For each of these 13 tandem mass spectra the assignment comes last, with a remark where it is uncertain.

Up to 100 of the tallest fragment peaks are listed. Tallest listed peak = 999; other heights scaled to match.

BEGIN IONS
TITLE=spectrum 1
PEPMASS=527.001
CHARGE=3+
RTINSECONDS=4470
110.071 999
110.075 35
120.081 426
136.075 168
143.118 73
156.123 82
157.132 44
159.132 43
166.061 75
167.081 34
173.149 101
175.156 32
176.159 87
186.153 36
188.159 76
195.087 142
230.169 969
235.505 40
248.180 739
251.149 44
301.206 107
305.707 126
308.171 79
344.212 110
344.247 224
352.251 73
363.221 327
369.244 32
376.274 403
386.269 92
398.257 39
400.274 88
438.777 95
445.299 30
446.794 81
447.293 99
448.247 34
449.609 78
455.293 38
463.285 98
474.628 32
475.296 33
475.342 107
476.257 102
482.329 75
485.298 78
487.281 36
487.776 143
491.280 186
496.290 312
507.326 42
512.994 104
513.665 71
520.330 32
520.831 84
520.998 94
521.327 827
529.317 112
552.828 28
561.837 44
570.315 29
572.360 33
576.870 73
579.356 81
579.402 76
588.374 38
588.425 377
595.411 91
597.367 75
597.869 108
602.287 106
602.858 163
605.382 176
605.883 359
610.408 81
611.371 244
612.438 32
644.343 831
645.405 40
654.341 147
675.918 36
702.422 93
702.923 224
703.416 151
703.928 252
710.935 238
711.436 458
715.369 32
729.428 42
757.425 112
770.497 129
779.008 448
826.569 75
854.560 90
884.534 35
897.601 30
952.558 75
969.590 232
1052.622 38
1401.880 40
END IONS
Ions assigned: nothing assigned
Peptide candidates: none found

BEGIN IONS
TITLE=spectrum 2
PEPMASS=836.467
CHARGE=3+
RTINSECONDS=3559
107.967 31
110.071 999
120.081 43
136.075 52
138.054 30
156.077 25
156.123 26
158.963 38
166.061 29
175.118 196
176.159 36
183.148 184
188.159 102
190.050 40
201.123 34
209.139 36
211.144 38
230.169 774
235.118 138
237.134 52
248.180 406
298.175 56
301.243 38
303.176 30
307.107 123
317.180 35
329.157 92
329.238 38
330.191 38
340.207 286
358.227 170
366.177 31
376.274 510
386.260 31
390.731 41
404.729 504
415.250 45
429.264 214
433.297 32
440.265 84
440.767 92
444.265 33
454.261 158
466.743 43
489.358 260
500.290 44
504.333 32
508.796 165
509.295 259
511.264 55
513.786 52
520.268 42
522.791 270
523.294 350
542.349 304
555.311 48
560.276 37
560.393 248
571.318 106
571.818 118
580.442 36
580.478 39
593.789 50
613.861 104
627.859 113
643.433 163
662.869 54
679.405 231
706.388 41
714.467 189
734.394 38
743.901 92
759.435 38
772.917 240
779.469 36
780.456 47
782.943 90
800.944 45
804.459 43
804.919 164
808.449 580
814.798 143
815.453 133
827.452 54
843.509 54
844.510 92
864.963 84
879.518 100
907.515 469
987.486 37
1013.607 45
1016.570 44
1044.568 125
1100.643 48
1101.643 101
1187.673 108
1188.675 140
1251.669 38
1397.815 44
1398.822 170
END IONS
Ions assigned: 376.274: y1, 489.358: y2, 560.393: y3, 1251.669: y10, 358.227: b1, 429.264: b2, 542.349: b3, 679.405: b4, 340.207: b4^2+, 808.449: b5, 404.729: b5^2+, 907.515: b6, 454.261: b6^2+, 1044.568: b7, 522.791: b7^2+, 571.318: b8^2+, 627.859: b9^2+, 643.433: y4-CH4SO, 714.467: y5-CH4SO, 843.509: y6-CH4SO, 1100.643: y9-CH4SO, 1187.673: y10-CH4SO, 1397.815: y12-CH4SO, 513.786: b7-H2O^2+, 734.394: b12-H2O^2+, 780.456: a5, 879.518: a6, 183.148: int(PI-CO), 201.123: int(IS), 209.139: int(VH-CO), 211.144: int(PI), 235.118: int(HP), 237.134: int(VH), 298.175: int(PIS), 366.177: int(HEV), 555.311: int(PISSGL), 110.071: immonium H, 230.169: tag ion, 523.294: b7^2+ isotope, 571.818: b8^2+ isotope, 844.510: y6-CH4SO isotope, 1101.643: y9-CH4SO isotope, 1188.675: y10-CH4SO isotope, 1398.822: y12-CH4SO isotope
Peptide candidates:
  [+229.1629]-QALHEVHPISSGLEAM[+15.9949]ALK[+229.1629] as its M+2 isotope | high, 95%

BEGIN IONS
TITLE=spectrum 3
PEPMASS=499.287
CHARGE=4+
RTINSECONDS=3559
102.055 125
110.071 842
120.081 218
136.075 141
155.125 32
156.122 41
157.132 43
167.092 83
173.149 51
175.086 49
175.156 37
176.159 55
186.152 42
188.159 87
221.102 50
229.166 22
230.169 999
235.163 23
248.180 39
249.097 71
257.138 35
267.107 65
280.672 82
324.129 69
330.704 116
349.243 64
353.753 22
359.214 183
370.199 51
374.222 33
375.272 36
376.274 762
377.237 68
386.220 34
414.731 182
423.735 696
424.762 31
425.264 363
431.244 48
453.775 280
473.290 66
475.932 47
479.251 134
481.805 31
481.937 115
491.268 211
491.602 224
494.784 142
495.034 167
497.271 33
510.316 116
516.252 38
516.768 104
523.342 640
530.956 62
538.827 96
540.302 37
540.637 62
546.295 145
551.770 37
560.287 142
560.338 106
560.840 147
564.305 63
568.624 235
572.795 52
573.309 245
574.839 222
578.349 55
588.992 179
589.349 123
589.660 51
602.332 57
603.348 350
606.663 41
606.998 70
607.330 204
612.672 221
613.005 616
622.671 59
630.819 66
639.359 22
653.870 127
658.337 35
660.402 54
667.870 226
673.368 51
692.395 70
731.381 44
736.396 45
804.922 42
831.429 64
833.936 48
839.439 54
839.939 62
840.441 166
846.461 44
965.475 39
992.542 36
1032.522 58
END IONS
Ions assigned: 376.274: y1, 523.342: y2, 660.402: y3, 330.704: y3^2+, 846.461: y4, 423.735: y4^2+, 1032.522: y6, 516.768: y6^2+, 573.309: y7^2+, 630.819: y8^2+, 377.237: b1, 425.264: b3^2+, 481.805: b4^2+, 510.316: b5^2+, 574.839: b6^2+, 667.870: b7^2+, 736.396: b8^2+, 491.268: b8^3+, 414.731: y4-H2O^2+, 479.251: y5-H2O^2+, 564.305: y7-H2O^2+, 473.290: b4-NH3^2+, 349.243: a1, 494.784: precursor-H2O^4+, 495.034: precursor-NH3^4+, 324.129: int(E[+57.0215]H), 102.055: immonium E, 110.071: immonium H, 120.081: immonium F, 230.169: tag ion, 491.602: b8^3+ isotope
Peptide candidates:
  [+229.1629]-FK[+229.1629]DLGEE[+57.0215]HFK[+229.1629] | low, 45%
  [+229.1629]-FK[+229.1629]DLGEEH[+57.0215]FK[+229.1629] | very low, 30%
Same sequence; the site is what is uncertain.

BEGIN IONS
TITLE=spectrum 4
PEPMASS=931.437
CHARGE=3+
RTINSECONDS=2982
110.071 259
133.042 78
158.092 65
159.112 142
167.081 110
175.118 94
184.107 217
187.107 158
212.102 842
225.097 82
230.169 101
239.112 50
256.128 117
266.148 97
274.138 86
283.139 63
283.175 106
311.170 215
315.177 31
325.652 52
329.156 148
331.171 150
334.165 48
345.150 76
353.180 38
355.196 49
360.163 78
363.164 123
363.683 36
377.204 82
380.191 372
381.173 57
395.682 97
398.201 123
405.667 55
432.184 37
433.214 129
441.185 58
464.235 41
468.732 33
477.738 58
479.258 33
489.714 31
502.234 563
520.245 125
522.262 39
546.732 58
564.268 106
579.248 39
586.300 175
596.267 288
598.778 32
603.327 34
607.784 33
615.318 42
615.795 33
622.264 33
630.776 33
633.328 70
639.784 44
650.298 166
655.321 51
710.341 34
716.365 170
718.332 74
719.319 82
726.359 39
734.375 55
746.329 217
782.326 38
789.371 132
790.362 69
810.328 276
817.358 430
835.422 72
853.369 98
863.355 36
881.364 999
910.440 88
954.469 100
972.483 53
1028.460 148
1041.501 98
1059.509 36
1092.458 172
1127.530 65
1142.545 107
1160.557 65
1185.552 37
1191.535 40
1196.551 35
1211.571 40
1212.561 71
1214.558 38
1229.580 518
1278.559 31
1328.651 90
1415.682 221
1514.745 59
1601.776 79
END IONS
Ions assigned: nothing assigned
Peptide candidates: not identified

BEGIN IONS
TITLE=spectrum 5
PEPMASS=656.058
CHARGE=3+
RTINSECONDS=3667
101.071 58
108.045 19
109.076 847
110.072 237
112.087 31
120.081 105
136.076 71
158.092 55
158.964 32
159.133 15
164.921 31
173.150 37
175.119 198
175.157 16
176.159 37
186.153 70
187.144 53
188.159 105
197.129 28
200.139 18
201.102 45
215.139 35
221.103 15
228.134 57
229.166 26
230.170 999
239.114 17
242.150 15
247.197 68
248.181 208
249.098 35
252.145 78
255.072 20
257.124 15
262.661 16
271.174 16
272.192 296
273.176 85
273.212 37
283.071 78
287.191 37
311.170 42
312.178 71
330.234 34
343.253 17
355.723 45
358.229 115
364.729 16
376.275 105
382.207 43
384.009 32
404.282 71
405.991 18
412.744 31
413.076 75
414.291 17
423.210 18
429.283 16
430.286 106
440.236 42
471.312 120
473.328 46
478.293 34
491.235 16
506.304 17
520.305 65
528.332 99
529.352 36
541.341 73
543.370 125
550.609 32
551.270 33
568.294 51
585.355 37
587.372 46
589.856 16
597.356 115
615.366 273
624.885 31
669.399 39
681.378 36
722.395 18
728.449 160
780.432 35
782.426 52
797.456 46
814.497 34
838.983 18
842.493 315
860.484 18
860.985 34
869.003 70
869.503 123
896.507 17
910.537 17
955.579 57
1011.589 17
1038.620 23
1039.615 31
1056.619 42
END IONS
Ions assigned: 175.119: y1, 287.191: b1, 358.229: b2, 471.312: b3, 528.332: b4, 615.366: b5, 728.449: b6, 842.493: b7, 955.579: b8, 1056.619: b9, 158.092: y1-NH3, 597.356: b5-H2O, 1038.620: b9-H2O, 330.234: a2, 587.372: a5, 814.497: a7, 242.150: int(ALG), 101.071: immonium Q, 110.072: immonium H, 112.087: immonium R-NH3, 230.170: tag ion
Peptide candidates:
  [+229.1629]-GALGSLNITLQQHRAR as its M+2 isotope | high, 85%

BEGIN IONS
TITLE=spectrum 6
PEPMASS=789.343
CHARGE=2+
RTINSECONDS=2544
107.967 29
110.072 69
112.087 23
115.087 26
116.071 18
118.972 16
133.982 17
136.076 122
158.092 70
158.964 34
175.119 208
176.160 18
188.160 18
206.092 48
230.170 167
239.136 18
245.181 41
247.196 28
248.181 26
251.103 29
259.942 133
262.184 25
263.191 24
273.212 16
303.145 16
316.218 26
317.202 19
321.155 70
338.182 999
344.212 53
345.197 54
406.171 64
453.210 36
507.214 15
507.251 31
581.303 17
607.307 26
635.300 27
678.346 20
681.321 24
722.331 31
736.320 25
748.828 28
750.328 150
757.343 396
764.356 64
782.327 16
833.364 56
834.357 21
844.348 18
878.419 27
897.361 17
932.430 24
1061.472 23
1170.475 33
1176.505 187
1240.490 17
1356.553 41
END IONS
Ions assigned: 175.119: y1, 338.182: y2, 453.210: y3, 681.321: y5, 344.212: b1, 635.300: b3, 750.328: b4, 897.361: b5, 1240.490: b8, 158.092: y1-NH3, 321.155: y2-NH3, 764.356: y6-CH4SO, 406.171: y6-NH3^2+, 1170.475: y9-CH4SO, 833.364: b5-CH4SO, 932.430: b6-CH4SO, 1061.472: b7-CH4SO, 1176.505: b8-CH4SO, 316.218: a1, 607.307: a3, 722.331: a4, 757.343: precursor-CH4SO^2+, 112.087: immonium R-NH3, 136.076: immonium Y, 230.170: tag ion
Peptide candidates:
  [+229.1629]-NM[+31.9898]QDM[+15.9949]VEDYR | high, 90%

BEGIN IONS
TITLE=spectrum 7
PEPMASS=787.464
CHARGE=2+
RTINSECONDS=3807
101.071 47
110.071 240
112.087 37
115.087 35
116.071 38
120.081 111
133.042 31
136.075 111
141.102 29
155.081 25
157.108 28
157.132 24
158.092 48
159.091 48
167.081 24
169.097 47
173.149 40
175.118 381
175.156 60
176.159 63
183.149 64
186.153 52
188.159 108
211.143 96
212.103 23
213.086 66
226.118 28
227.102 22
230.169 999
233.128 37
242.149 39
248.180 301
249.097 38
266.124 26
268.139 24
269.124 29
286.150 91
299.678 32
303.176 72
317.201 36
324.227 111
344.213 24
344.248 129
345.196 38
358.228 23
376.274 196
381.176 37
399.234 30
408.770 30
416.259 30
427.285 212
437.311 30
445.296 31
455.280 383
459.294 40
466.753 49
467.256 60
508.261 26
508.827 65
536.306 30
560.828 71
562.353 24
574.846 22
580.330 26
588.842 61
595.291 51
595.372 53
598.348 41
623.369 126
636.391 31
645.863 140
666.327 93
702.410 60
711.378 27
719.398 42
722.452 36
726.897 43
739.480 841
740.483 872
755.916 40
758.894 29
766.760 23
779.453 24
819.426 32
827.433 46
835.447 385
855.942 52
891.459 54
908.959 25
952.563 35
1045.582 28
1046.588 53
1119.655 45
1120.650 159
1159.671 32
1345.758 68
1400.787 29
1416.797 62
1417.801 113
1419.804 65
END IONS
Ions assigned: 175.118: y1, 303.176: y2, 416.259: y3, 739.480: y6, 1119.655: y10, 455.280: b2, 623.369: b4, 835.447: b6, 1045.582: b8, 157.108: y1-H2O, 158.092: y1-NH3, 286.150: y2-NH3, 399.234: y3-NH3, 722.452: y6-NH3, 702.410: b5-H2O, 427.285: a2, 595.372: a4, 324.227: int(PLL), 381.176: int(PAPD), 437.311: int(PLLL), 536.306: int(PDPLL), 101.071: immonium Q, 112.087: immonium R-NH3, 230.169: tag ion
Peptide candidates:
  [+229.1629]-PQPAPDPLLLQR | very high, 99%

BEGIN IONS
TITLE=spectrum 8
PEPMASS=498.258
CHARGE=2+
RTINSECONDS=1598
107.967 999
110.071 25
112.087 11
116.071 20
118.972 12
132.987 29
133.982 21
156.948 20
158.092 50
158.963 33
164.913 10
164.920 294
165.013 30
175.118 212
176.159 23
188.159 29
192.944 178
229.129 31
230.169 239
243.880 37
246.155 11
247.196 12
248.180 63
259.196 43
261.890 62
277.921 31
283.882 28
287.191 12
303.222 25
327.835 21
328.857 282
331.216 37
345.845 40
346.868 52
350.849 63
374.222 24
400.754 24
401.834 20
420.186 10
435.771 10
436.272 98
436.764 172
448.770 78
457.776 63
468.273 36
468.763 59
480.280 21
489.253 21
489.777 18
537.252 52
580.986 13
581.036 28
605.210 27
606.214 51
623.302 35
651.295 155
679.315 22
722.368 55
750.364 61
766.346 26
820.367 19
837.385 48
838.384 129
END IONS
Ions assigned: 175.118: y1, 246.155: y2, 679.315: y6, 374.222: b2, 537.252: b3, 651.295: b4, 750.364: b5, 158.092: y1-NH3, 229.129: y2-NH3, 623.302: a4, 722.368: a5, 489.253: precursor-H2O^2+, 112.087: immonium R-NH3, 230.169: tag ion
Peptide candidates:
  [+229.1629]-SGM[+31.9898]NVAR | low, 40%

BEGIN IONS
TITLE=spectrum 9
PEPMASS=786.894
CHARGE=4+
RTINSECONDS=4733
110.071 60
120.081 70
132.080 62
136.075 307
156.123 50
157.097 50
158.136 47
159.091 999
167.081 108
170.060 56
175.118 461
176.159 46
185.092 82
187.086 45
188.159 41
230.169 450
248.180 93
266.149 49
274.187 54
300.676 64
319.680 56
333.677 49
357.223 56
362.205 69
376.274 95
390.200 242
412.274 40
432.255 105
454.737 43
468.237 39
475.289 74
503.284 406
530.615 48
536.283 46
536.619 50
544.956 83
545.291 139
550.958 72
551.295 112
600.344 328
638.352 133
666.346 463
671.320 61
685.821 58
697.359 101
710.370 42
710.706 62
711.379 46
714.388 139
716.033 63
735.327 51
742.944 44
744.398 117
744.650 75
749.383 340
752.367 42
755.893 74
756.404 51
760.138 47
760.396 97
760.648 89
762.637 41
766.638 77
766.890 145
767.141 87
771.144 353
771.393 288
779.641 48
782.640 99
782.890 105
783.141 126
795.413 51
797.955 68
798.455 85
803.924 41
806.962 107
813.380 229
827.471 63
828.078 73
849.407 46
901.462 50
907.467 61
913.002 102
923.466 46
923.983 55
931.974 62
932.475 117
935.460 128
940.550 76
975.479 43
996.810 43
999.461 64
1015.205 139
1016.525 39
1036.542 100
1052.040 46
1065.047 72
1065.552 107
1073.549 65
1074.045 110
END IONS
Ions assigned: 175.118: y1, 274.187: y2, 432.255: y4, 600.344: y6, 300.676: y6^2+, 714.388: y7, 827.471: y8, 940.550: y9, 806.962: y13^2+, 931.974: y15^2+, 1073.549: y18^2+, 716.033: y18^3+, 390.200: b1, 503.284: b2, 666.346: b3, 813.380: b4, 999.461: b5, 357.223: y3-H2O, 697.359: y7-NH3, 797.955: y13-H2O^2+, 798.455: y13-NH3^2+, 923.466: y15-NH3^2+, 1016.525: y17-NH3^2+, 1065.047: y18-NH3^2+, 749.383: b4-CH4SO, 935.460: b5-CH4SO, 362.205: a1, 475.289: a2, 638.352: a3, 782.640: precursor-NH3^4+, 157.097: int(PS-CO), 167.081: int(PS-H2O), 185.092: int(PS), 136.075: immonium Y, 159.091: immonium W, 230.169: tag ion, 782.890: precursor-NH3^4+ isotope, 783.141: precursor-NH3^4+ 2nd isotope, 932.475: y15^2+ isotope, 1065.552: y18-NH3^2+ isotope, 1074.045: y18^2+ isotope
Peptide candidates:
  [+229.1629]-C[+57.0215]LYM[+15.9949]WPSVPDEK[+229.1629]GELLNPAGTVR + a potassium ion in place of a proton (+37.956 Da) (site open) | high, 90%

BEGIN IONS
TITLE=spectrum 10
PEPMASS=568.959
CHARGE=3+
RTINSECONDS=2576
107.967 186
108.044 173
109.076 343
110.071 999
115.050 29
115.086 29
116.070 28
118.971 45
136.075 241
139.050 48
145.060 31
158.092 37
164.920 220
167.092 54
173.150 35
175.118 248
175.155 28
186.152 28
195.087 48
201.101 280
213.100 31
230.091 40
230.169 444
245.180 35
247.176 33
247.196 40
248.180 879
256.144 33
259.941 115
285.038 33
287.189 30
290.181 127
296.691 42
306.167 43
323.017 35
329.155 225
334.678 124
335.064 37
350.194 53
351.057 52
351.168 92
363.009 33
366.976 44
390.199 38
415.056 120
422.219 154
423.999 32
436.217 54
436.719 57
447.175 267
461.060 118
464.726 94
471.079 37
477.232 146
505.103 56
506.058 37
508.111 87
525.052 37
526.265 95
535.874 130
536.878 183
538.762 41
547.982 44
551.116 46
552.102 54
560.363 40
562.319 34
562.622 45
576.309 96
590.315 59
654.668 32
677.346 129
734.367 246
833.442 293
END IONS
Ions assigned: 175.118: y1, 576.309: y5, 833.442: y8, 390.199: b1, 477.232: b2, 590.315: b3, 677.346: b4, 734.367: b5, 436.217: b6^2+, 464.726: b7^2+, 158.092: y1-NH3, 562.319: a3, 562.622: precursor-H2O^3+, 110.071: immonium H, 230.169: tag ion, 436.719: b6^2+ isotope
Peptide candidates:
  [+229.1629]-C[+57.0215]SISGHGSLNSISR as its M+1 isotope | very high, 99%

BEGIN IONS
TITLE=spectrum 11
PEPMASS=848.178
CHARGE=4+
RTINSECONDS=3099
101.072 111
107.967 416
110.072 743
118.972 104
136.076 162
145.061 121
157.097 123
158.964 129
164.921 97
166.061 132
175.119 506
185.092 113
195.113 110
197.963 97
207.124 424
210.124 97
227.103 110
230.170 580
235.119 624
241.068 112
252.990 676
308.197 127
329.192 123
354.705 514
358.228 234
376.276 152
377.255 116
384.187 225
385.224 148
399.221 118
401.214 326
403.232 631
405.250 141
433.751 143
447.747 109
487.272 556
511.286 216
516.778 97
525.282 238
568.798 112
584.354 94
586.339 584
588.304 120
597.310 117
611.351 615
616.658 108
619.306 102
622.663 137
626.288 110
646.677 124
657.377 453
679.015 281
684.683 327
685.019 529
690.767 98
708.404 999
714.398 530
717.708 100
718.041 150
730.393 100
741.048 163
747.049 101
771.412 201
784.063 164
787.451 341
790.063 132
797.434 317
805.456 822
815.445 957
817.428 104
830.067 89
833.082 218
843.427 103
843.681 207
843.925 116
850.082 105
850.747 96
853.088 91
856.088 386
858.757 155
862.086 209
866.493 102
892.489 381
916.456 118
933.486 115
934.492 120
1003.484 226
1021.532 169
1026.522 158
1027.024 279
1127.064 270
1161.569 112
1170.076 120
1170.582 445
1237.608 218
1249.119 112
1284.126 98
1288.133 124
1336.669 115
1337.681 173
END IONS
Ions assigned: 175.119: y1, 401.214: y3, 611.351: y5, 708.404: y6, 354.705: y6^2+, 805.456: y7, 403.232: y7^2+, 892.489: y8, 1021.532: y9, 1237.608: y11, 619.306: y11^2+, 1336.669: y12, 1170.076: y20^2+, 358.228: b1, 487.272: b2, 586.339: b3, 657.377: b4, 714.398: b5, 815.445: b6, 525.282: b8^2+, 568.798: b9^2+, 597.310: b10^2+, 933.486: b14^2+, 622.663: b14^3+, 1026.522: b16^2+, 684.683: b16^3+, 717.708: b17^3+, 384.187: y3-NH3, 787.451: y7-H2O, 1161.569: y20-NH3^2+, 797.434: b6-H2O, 588.304: b10-H2O^2+, 843.427: precursor-NH3^4+, 145.061: int(SG), 157.097: int(SP-CO), 185.092: int(SP), 195.113: int(PP), 207.124: int(PH-CO), 227.103: int(PE), 235.119: int(PH), 308.197: int(PPL), 405.250: int(PPPL), 101.072: immonium Q, 110.072: immonium H, 230.170: tag ion, 685.019: b16^3+ isotope, 718.041: b17^3+ isotope, 843.681: precursor-NH3^4+ isotope, 843.925: precursor-NH3^4+ 2nd isotope, 1027.024: b16^2+ isotope, 1170.582: y20^2+ isotope, 1337.681: y12 isotope
Peptide candidates:
  [+229.1629]-QEVAGTPHSGAEK[+229.1629]DADVSEESPPPLPER as its M+2 isotope | very high, 99%

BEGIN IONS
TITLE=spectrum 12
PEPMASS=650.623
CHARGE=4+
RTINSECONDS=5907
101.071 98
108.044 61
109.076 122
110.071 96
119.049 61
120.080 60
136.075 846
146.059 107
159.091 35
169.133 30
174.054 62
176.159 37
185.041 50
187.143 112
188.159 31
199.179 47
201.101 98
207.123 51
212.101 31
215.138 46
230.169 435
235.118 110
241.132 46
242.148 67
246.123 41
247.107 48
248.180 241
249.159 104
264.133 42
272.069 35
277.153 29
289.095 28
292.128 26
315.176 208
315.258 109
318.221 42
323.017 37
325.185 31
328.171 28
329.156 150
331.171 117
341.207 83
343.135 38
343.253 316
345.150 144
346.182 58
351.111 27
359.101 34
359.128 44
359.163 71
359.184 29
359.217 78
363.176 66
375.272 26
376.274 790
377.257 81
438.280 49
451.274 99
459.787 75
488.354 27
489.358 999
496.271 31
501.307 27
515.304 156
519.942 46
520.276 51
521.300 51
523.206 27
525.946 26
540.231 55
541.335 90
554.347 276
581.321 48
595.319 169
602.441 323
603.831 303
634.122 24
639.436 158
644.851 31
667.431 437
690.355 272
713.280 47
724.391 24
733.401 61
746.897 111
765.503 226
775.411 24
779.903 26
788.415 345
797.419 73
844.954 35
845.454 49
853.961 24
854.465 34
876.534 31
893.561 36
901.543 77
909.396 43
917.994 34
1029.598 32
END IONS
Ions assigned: 376.274: y1, 489.358: y2, 602.441: y3, 765.503: y4, 893.561: y5, 343.253: b1, 554.347: b3, 667.431: b4, 901.543: b6, 451.274: b6^2+, 1029.598: b7, 515.304: b7^2+, 595.319: b8^2+, 690.355: b9^2+, 746.897: b10^2+, 797.419: b11^2+, 853.961: b12^2+, 917.994: b13^2+, 876.534: y5-NH3, 788.415: b11-H2O^2+, 844.954: b12-H2O^2+, 845.454: b12-NH3^2+, 315.258: a1, 639.436: a4, 187.143: int(LT-CO), 207.123: int(PH-CO), 212.101: int(PN), 215.138: int(LT), 235.118: int(PH), 242.148: int(LQ), 249.159: int(YL-CO), 264.133: int(QY-CO), 277.153: int(YL), 289.095: int(QC[+57.0215]), 292.128: int(QY), 325.185: int(PNI), 351.111: int(C[+57.0215]W[+3.9949]), 363.176: int(PHQ), 523.206: int(PHQC[+57.0215]), 713.280: int(PHQC[+57.0215]W[+3.9949]), 101.071: immonium Q, 110.071: immonium H, 136.075: immonium Y, 159.091: immonium W, 230.169: tag ion, 854.465: b12^2+ isotope
Peptide candidates:
  [+229.1629]-LPNIPHQC[+57.0215]W[+3.9949]LTLQYLLK[+229.1629] | high, 90%

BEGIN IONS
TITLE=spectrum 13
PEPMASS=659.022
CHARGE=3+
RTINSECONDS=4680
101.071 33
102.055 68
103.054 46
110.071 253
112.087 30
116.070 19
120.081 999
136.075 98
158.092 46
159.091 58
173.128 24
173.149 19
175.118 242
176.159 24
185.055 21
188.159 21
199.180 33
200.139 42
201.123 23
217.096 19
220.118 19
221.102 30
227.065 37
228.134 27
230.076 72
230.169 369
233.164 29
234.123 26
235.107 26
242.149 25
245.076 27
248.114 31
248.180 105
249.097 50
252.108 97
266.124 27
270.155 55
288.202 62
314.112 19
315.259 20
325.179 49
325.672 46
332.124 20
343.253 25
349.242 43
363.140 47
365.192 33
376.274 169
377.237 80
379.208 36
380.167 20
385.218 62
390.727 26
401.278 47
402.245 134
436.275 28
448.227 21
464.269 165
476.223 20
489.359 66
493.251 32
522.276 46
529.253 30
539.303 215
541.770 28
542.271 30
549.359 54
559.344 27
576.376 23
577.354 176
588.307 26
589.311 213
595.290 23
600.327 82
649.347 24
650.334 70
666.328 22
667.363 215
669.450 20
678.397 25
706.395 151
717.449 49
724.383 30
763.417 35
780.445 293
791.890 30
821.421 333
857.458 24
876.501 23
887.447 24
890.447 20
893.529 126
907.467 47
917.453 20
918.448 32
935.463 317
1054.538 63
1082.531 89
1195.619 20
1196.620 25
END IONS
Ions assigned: 175.118: y1, 288.202: y2, 402.245: y3, 539.303: y4, 270.155: y4^2+, 667.363: y5, 780.445: y6, 390.727: y6^2+, 893.529: y7, 377.237: b1, 464.269: b2, 577.354: b3, 706.395: b4, 821.421: b5, 935.463: b6, 1082.531: b7, 1195.619: b8, 158.092: y1-NH3, 385.218: y3-NH3, 522.276: y4-NH3, 650.334: y5-NH3, 325.672: y5-NH3^2+, 763.417: y6-NH3, 876.501: y7-NH3, 559.344: b3-H2O, 917.453: b6-H2O, 349.242: a1, 436.275: a2, 549.359: a3, 678.397: a4, 907.467: a6, 1054.538: a7, 173.128: int(SL-CO), 200.139: int(NI-CO), 201.123: int(SL), 227.065: int(EN[+0.9840]-H2O), 228.134: int(NI), 230.076: int(N[+0.9840]N), 242.149: int(LQ), 245.076: int(EN[+0.9840]), 252.108: int(HN), 266.124: int(QH), 365.192: int(HNI), 379.208: int(LQH), 380.167: int(QHN), 493.251: int(LQHN), 101.071: immonium Q, 102.055: immonium E, 110.071: immonium H, 112.087: immonium R-NH3, 120.081: immonium F, 230.169: tag ion, 1196.620: b8 isotope
Peptide candidates:
  [+229.1629]-FSLEN[+0.9840]NFLLQHNIR | high, 95%

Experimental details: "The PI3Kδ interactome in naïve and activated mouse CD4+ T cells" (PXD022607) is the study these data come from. The sample was sourced from Mus musculus. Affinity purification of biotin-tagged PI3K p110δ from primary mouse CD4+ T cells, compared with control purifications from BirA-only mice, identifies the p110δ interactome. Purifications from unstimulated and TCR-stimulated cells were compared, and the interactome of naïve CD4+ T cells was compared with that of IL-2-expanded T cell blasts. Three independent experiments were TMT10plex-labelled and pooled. Protein cleavage by trypsin. Spectra were recorded on Q Exactive Plus using HCD fragmentation.